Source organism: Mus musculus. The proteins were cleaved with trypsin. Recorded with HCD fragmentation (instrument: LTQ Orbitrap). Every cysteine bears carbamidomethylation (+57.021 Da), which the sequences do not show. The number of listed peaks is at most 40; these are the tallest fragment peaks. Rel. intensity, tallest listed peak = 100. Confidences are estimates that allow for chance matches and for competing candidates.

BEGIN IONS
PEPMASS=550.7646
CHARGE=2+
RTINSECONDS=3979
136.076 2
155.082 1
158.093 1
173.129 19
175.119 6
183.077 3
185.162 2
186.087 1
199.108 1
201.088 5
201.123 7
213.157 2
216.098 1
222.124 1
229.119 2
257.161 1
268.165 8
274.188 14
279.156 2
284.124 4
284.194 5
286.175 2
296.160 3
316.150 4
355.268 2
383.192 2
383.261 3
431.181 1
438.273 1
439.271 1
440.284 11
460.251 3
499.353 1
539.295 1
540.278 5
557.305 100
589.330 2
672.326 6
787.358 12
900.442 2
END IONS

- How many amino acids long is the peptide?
  A total of 10 residues.

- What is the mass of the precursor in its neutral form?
  First m/z − 1.00728, then × 2: 1099.515 Da.

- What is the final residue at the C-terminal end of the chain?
  R (arginine).

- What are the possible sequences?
  [+42.0106]-ASLDDPGEVR
Estimated probability: 0.99
Next best: n/a

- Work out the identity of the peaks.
  155.082 = internal-PG, 158.093 = y1-NH3, 173.129 = internal-SL-CO, 175.119 = y1, 183.077 = b2-H2O, 201.088 = b2, 201.123 = internal-SL, 229.119 = internal-LD, 257.161 = y2-NH3, 274.188 = y2, 279.156 = y5²⁺, 284.124 = internal-PGE, 286.175 = a3, 296.160 = b3-H2O, 316.150 = internal-SLD, 383.192 = internal-PGEV, 460.251 = y4, 539.295 = y5-H2O, 540.278 = y5-NH3, 557.305 = y5, 672.326 = y6, 787.358 = y7, 900.442 = y8